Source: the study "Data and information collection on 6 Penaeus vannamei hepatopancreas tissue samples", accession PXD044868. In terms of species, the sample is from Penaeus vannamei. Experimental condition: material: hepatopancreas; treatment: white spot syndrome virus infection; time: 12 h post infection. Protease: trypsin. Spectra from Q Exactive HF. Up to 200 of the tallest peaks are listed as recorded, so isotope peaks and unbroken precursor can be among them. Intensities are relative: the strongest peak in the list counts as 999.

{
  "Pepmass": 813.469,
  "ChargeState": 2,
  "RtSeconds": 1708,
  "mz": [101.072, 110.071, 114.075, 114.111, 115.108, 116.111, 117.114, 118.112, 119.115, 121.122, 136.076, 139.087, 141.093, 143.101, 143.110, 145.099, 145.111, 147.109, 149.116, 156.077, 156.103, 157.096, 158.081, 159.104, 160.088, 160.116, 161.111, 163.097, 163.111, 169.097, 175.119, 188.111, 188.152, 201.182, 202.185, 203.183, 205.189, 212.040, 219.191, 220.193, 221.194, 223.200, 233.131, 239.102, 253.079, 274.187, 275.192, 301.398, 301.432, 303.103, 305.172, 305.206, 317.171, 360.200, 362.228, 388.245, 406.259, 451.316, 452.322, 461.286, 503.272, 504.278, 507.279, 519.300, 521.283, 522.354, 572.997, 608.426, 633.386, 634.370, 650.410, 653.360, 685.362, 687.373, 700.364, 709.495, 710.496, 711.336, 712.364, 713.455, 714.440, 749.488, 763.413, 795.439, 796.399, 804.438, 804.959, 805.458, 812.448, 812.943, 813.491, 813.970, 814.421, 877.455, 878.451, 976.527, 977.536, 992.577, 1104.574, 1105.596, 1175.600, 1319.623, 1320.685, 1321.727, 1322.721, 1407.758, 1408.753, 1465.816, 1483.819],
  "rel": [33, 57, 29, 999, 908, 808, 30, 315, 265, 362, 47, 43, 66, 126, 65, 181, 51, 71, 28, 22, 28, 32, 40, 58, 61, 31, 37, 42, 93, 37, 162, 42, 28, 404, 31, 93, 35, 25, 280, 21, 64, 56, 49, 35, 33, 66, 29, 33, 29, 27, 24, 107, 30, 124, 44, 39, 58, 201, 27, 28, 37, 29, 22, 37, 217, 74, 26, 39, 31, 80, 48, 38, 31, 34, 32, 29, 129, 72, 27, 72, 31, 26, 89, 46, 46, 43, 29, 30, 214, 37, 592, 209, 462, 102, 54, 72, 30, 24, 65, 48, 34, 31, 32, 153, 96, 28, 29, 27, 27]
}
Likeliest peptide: [+304.2054]-TDLENVQAK[+304.2054]
Confidence: firm
Could also be: -
Elemental formula: C56[13C]14H120N18[15N]2O23; Monoisotopic mass: 1624.9246 Da; Backbone bonds with an ion: 8 of 8; From protein: Dynein heavy chain, cytoplasmic (C7M84_025389, A0A3R7PSP3); Protein positions: 3439-3447; Protein's organism: Penaeus vannamei; Observed mass: 1624.923 Da; Stretches of unproven order: none
Interpreted peaks: 451.316 y1+, 522.354 y2+, 650.410 y3+, 749.488 y4+, 992.577 y6+, 406.259 b1+, 521.283 b2+, 634.370 b3+, 763.413 b4+, 877.455 b5+, 976.527 b6+, 1104.574 b7+, 1175.600 b8+, 633.386 y3-NH3+, 503.272 b2-H2O+, 804.959 precursor-NH3++, 101.072 Imm-Q, 114.111 reporter ion, 115.108 reporter ion, 116.111 reporter ion, 117.114 reporter ion, 118.112 reporter ion, 119.115 reporter ion, 121.122 reporter ion, 452.322 y1+ iso1, 805.458 precursor-NH3++ iso1, 977.536 b6+ iso1